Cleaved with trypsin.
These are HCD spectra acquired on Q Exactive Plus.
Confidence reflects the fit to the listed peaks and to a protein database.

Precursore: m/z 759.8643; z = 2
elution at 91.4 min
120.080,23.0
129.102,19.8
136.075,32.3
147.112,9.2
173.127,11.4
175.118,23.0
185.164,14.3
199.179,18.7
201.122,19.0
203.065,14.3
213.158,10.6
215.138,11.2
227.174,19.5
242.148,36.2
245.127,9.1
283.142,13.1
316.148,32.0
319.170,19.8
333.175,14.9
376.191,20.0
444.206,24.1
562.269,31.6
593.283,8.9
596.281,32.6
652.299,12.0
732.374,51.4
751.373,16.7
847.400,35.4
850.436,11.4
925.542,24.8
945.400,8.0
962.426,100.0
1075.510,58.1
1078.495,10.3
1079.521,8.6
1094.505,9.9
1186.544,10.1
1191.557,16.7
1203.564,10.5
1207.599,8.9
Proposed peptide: SDLQIN(+0.98)DGIWGGSR
Confidence: confident
Calculated mass: 1517.7110 Da | Neutral mass: 1517.714 Da | Residues the ladder does not order: S1-D2, G8-I9, G12-S13
Fragment ions: 175.118 y(1) | 203.065 b(2) | 242.148 internal LQ | 316.148 b(3) | 319.170 y(3) | 376.191 y(4) | 444.206 b(4) | 562.269 y(5) | 593.283 y(11)-H2O++ | 732.374 y(7) | 847.400 y(8) | 945.400 y(9)-NH3 | 962.426 y(9) | 1075.510 y(10) | 1186.544 y(11)-NH3 | 1203.564 y(11)